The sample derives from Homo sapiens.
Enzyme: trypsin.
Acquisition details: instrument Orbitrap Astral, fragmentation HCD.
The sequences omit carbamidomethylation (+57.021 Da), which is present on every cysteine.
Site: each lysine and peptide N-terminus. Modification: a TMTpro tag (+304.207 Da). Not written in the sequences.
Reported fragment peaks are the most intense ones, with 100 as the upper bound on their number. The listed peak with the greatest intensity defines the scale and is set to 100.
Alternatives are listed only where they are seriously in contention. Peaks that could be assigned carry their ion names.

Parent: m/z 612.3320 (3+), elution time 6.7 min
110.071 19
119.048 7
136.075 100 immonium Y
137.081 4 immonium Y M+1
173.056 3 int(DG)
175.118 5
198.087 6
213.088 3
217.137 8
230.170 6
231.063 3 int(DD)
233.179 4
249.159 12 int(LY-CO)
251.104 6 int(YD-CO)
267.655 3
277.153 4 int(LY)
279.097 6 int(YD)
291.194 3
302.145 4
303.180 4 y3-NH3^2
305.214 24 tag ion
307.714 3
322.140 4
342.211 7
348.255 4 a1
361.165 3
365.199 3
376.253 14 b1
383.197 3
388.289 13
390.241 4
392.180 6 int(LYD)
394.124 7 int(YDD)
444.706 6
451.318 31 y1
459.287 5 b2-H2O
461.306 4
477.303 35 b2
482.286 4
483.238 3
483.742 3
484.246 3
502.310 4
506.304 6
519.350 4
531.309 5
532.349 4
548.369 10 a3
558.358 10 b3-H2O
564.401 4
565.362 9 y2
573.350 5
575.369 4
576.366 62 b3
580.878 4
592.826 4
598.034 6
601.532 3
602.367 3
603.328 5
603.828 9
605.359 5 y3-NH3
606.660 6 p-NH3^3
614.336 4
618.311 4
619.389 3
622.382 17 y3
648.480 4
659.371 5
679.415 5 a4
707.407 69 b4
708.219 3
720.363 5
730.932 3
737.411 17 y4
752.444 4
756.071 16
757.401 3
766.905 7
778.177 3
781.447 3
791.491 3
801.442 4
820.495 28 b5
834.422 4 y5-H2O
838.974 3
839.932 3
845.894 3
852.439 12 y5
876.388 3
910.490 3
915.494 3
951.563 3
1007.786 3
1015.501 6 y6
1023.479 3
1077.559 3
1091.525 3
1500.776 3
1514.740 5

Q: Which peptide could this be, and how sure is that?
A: ATVMLYDDGNK, confident

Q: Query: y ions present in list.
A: y1, y2, y3, y4, y5 and y6.

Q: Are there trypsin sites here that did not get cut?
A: The peptide contains none.